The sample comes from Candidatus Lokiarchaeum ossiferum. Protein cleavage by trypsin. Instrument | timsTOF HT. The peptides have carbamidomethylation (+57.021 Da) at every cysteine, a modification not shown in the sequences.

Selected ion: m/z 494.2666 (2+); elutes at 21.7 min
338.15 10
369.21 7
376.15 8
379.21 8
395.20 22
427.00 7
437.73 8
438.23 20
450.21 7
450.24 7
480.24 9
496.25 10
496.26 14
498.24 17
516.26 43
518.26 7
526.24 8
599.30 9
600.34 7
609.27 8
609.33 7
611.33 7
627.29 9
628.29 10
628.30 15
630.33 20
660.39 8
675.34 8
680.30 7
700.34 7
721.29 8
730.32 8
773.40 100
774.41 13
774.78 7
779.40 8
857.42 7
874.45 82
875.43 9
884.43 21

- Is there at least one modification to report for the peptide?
  Modifications to report: none.

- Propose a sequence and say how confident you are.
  {"ITGSLHMTK": "95%"}

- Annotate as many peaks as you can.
  379.21: y3 | 395.20: int GSLH | 437.73: y8^2 | 498.24: y4-H2O | 516.26: y4 | 609.33: b6 | 611.33: y5-H2O | 773.40: y7 | 857.42: y8-NH3 | 874.45: y8

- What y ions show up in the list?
  y3, y4, y7 and y8.